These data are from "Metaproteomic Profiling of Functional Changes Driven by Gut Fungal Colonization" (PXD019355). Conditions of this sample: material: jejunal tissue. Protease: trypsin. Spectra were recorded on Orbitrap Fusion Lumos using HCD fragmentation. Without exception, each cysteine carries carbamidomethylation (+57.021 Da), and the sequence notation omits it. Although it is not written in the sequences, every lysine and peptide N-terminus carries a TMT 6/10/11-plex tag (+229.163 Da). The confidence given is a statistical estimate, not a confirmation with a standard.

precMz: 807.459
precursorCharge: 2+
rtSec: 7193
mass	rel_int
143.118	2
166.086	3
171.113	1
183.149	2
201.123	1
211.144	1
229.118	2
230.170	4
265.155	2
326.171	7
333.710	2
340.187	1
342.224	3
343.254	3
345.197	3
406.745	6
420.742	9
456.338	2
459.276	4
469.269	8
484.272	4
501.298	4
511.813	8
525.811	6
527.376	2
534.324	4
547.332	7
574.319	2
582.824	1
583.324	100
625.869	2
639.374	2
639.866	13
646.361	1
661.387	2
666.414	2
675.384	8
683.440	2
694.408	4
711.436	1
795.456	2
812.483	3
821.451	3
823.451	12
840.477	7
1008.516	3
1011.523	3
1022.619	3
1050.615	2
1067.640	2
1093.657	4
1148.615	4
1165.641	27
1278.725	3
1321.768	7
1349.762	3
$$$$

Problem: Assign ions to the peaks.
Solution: 166.086 (y1 +F); 265.155 (y2 +V); 345.197 (b1 +D); 501.298 (b2 +R); 711.436 (b4 +PI); 840.477 (b5 +E); 469.269 (b6^2 +P); 1050.615 (b7 +L); 525.811 (b7^2); 1165.641 (b8 +D); 583.324 (b8^2); 1278.725 (b9 +L); 639.866 (b9^2); 1349.762 (b10 +A); 675.384 (b10^2); 484.272 (b2-NH3); 694.408 (b4-NH3); 823.451 (b5-NH3); 1148.615 (b8-NH3); 574.319 (b8-H2O^2); 683.440 (a4); 812.483 (a5); 1022.619 (a7); 1321.768 (a10); 143.118 (internal-AV-CO); 171.113 (internal-AV); 183.149 (internal-PI-CO); 201.123 (internal-LD-CO); 211.144 (internal-PI); 229.118 (internal-LD); 326.171 (internal-PLD); 340.187 (internal-PIE); 230.170 (intact tag)

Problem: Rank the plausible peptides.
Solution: DRPIEPLDLAVF (very high, 99%)